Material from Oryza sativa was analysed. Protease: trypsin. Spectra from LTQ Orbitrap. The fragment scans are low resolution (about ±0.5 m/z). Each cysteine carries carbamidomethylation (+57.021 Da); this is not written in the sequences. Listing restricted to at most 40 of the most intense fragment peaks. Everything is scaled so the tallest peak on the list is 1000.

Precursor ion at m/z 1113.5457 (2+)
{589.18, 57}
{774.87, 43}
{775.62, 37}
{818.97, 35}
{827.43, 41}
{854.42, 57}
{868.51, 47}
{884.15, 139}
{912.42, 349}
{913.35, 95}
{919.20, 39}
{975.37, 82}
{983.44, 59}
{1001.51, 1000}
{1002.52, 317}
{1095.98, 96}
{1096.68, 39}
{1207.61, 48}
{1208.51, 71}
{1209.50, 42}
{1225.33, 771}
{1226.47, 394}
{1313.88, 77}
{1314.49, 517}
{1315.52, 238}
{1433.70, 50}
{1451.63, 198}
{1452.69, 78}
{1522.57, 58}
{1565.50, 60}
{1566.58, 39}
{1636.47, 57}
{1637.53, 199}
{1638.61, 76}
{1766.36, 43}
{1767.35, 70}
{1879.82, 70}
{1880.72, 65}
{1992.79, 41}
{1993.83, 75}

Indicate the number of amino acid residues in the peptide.
20 residues long.

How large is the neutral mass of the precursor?
2225.077 Da, which is the difference m/z − 1.00728 multiplied by 2.

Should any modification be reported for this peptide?
No modification to report.

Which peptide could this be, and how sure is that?
- YIIEAANHPTDPEADEILSK (prob. 99%)

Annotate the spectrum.
ion	m/z
y9	1001.51
b11	1225.33
y12	1314.49
b11 iso1	1226.47
b8	912.42
y9 iso1	1002.52
y12 iso1	1315.52
b15	1637.53
y13 or b13	1451.63
a8 or b16(2+)	884.15
b8 iso1	913.35
y18(2+)	975.37
b15 iso1	1638.61
b11-17	1208.51
b17	1879.82
b17 iso1	1880.72
y14	1565.50
y9-18	983.44
b14	1522.57
y5	589.18
y16(2+)	854.42
y15	1636.47
b11-18	1207.61
b11-17 iso1	1209.50
b18	1992.79
y14 iso1	1566.58
y15(2+)	818.97

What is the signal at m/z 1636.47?
m/z: 1636.47 | Ion: y15 | Description: the last 15 residues (ANHPTDPEADEILSK), charge 1+

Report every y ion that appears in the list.
y5, y9, y12, y14, y15, y16 and y18.

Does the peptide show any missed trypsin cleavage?
No, none.

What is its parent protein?
Glutamate dehydrogenase 1, mitochondrial (GDH1, Q852M0), residues 306 to 325.